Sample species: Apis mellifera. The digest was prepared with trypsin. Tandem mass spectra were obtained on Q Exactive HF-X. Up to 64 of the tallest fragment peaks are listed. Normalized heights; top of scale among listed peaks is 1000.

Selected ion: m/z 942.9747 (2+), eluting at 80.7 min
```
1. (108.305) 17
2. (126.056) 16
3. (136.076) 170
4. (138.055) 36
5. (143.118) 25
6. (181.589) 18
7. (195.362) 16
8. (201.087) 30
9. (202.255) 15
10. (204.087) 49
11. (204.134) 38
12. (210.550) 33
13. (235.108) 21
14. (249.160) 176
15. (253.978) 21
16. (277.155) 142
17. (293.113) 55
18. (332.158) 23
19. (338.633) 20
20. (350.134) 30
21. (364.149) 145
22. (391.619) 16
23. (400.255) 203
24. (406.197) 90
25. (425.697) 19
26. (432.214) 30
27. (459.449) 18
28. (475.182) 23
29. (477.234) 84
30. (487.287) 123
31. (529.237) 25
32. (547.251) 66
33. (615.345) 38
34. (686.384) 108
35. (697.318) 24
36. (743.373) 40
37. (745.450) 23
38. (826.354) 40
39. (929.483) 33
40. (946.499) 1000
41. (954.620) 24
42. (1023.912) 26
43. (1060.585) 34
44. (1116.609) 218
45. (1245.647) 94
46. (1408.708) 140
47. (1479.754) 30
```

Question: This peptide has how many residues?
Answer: Residues: 17.

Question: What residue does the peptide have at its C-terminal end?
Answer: Lysine (K)

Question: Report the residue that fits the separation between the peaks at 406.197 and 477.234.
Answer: The step is 71.037; alanine (A) has residue mass 71.037 and matches it.

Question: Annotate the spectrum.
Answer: 204.13 is y2; 400.26 is y4; 487.29 is y5; 615.35 is y6; 686.38 is y7; 946.50 is y9; 1116.61 is y11; 1245.65 is y12; 1408.71 is y13; 1479.75 is y14; 277.16 is b2; 406.20 is b3; 477.23 is b4; 826.35 is b7; 249.16 is a2; 201.09 is internal EA; 235.11 is internal AY; 293.11 is internal YE; 332.16 is internal PYA; 350.13 is internal YEG; 364.15 is internal YEA; 547.25 is internal PYAQS; 136.08 is imm Y

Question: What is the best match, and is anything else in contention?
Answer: LYEAYEGIPYAQSPVGK, 99%

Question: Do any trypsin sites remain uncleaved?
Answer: Count: 0.

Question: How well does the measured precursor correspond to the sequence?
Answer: Error in ppm: +2.3 (calculated m/z 942.9725).

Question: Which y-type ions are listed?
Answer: y2, y4, y5, y6, y7, y9, y11, y12, y13 and y14.

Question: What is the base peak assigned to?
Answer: The ion y9 accounts for m/z 946.499: the last 9 residues (PYAQSPVGK), charge 1+.